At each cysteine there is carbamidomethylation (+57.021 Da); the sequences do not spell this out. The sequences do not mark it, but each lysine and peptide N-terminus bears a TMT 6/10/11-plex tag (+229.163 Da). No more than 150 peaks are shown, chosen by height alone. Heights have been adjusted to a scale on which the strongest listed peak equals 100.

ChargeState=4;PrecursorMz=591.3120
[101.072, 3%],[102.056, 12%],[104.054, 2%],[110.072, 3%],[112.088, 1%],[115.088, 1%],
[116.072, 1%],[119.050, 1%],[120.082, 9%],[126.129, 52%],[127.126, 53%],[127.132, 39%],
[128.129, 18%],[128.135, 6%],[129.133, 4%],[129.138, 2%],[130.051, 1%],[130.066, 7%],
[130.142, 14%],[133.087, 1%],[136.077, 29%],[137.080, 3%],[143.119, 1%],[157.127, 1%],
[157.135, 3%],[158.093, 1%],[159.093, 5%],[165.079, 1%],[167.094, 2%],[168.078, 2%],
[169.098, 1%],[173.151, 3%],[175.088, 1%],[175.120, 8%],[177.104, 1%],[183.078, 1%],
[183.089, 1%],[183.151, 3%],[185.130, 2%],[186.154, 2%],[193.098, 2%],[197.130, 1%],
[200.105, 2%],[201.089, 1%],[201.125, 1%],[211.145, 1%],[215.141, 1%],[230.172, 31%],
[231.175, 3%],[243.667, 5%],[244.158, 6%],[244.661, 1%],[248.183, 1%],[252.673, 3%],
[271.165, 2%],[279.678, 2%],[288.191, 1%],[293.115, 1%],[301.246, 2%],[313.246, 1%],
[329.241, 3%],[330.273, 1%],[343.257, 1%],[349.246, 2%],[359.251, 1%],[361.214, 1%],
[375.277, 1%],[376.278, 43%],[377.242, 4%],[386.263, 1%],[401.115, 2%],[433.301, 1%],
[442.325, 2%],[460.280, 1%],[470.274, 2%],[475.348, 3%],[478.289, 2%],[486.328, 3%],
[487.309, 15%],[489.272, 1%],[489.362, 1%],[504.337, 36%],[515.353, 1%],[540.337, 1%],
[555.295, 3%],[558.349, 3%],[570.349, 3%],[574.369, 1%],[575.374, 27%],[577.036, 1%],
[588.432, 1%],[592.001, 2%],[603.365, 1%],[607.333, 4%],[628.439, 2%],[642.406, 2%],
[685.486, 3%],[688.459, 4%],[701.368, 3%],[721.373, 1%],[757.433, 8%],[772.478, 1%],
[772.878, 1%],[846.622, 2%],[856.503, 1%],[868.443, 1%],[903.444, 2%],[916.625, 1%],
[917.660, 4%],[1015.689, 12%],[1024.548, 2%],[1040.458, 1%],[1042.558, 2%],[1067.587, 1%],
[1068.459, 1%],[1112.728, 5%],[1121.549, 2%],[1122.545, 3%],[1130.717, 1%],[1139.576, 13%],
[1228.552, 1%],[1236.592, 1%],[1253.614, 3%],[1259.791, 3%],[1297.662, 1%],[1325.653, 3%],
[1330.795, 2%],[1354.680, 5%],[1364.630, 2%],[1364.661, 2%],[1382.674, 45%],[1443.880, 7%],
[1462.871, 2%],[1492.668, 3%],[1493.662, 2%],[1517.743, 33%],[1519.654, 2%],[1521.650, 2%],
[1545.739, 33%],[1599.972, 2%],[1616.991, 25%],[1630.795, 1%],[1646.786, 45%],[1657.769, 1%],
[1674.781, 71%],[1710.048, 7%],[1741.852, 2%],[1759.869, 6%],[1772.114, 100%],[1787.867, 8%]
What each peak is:
- 101.072: Imm-Q
- 102.056: Imm-E
- 112.088: Imm-R-17
- 120.082: Imm-F
- 126.129: reporter ion
- 127.126: reporter ion
- 127.132: reporter ion
- 128.129: reporter ion
- 128.135: reporter ion
- 129.133: reporter ion
- 129.138: reporter ion
- 130.142: reporter ion
- 136.077: Imm-Y
- 137.080: Imm-Y isotope
- 157.135: internal-LA-28
- 159.093: Imm-W
- 185.130: internal-LA
- 200.105: internal-AQ
- 230.172: tag ion
- 231.175: tag ion isotope
- 244.158: y2-17^2
- 244.661: y2-17^2 isotope
- 252.673: y2^2
- 279.678: y3-17^2
- 288.191: y3^2
- 293.115: internal-YE
- 349.246: a1
- 359.251: y1-17
- 376.278: y1
- 377.242: b1
- 460.280: b2-18
- 478.289: b2
- 486.328: y2-18
- 487.309: y2-17
- 504.337: y2
- 558.349: y3-17
- 575.374: y3
- 607.333: b3
- 688.459: y4
- 721.373: b5
- 868.443: b6
- 1024.548: b7
- 1122.545: b8-17
- 1139.576: b8
- 1297.662: a9
- 1325.653: b9
- 1354.680: a10
- 1364.661: b10-18
- 1382.674: b10
- 1517.743: a11
- 1545.739: b11
- 1646.786: a12
- 1657.769: b12-17
- 1674.781: b12
- 1759.869: a13
- 1787.867: b13
Proposed peptide: FTEGGFRDWGYELAQK 0.99
PTMs: only the fixed ones
Calculated mass: 2361.2159 Da
From protein: Isocitrate dehydrogenase [NADP] (icd1, Q0K790)
Position in protein: 236-251

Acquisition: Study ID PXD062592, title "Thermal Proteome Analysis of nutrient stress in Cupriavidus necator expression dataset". This sample is of Cupriavidus necator H16 origin. Conditions of this sample: strain: H16; material: cells. Digestion: trypsin. Instrument | Q Exactive. Fragments with a clear isotope pattern were recalculated as singly charged ions.